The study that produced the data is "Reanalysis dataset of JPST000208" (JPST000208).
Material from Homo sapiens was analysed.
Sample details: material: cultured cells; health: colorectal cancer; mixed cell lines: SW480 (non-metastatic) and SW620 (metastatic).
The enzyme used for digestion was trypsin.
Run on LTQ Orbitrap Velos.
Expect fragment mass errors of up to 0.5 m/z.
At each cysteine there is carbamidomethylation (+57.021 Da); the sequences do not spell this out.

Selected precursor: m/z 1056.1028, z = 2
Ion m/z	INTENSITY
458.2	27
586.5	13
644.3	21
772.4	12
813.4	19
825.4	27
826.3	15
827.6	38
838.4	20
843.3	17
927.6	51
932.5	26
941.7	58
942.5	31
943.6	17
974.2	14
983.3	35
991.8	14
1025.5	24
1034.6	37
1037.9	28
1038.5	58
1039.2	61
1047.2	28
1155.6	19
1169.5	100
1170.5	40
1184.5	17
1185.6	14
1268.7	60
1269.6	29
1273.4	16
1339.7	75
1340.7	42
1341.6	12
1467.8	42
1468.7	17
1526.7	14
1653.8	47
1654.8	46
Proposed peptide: TKLDGEKAVLENNLGAAVLR
ID confidence: 0.99
Other possibilities: -
Precursor mass error: +7.8 ppm
Matched intensity: 72%
Bond coverage: 9 of 19
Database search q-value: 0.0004
Neutral mass: 2110.191 Da
Fragment annotation: 1169.5 y11, 1339.7 y13, 1268.7 y12, 941.7 y18²⁺, 1038.5 b10-NH3 or y10-H2O, 927.6 y9, 1653.8 y16, 1654.8 y16 13C, 1467.8 y14, 1340.7 y13 13C, 1170.5 y11 13C, 827.6 y16²⁺ or b16²⁺, 1269.6 y12 13C, 1047.2 p-H2O²⁺, 458.2 b4 or y4, 825.4 b8-H2O, 932.5 y18-H2O²⁺, 644.3 b6, 813.4 y8, 843.3 b8, 1468.7 y14 13C, 1184.5 b11, 1185.6 b11 13C, 586.5 y6, 772.4 b7